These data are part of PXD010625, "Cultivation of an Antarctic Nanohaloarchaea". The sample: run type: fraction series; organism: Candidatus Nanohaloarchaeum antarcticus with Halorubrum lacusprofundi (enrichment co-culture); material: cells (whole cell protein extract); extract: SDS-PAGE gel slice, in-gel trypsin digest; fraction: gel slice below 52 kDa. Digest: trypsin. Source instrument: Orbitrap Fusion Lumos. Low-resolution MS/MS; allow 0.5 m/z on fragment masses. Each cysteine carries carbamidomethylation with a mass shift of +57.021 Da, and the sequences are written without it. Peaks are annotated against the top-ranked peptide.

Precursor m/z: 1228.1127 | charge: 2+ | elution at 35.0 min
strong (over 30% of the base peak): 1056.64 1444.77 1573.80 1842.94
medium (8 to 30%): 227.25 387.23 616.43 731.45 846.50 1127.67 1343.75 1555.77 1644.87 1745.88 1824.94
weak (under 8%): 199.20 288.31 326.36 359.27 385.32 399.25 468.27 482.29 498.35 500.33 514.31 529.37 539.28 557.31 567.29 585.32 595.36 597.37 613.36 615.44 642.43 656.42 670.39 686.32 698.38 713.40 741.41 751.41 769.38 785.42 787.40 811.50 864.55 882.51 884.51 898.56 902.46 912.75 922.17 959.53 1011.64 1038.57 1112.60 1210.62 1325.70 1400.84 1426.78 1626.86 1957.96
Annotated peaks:
m/z 288.31: y2 +LR
m/z 359.27: y3 +A
m/z 529.37: y5 +GI
m/z 616.43: y6 +S
m/z 731.45: y7 +D
m/z 846.50: y8 +D
m/z 959.53: y9 +I
m/z 1056.64: y10 +P
m/z 1127.67: y11 +A
m/z 1343.75: y13 +DT
m/z 1444.77: y14 +T
m/z 1573.80: y15 +E
m/z 787.40: y15^2
m/z 1644.87: y16 +A
m/z 1745.88: y17 +T
m/z 1842.94: y18 +P
m/z 922.17: y18^2
m/z 1957.96: y19 +D
m/z 227.25: b2 +IL
m/z 326.36: b3 +V
m/z 498.35: b5 +GD
m/z 613.36: b6 +D
m/z 811.50: b8 +PT
m/z 882.51: b9 +A
m/z 1011.64: b10 +E
m/z 1112.60: b11 +T
m/z 713.40: y7-18
m/z 1038.57: y10-18
m/z 1325.70: y13-18
m/z 1426.78: y14-18
m/z 1555.77: y15-18
m/z 1626.86: y16-18
m/z 1824.94: y18-18
m/z 595.36: b6-18
m/z 199.20: a2
m/z 585.32: a6
Interpretation: ILVGDDPTAETDTAPIDDSGIALR 99%
Error: -0.7 ppm; Cleavages seen: 18 of 23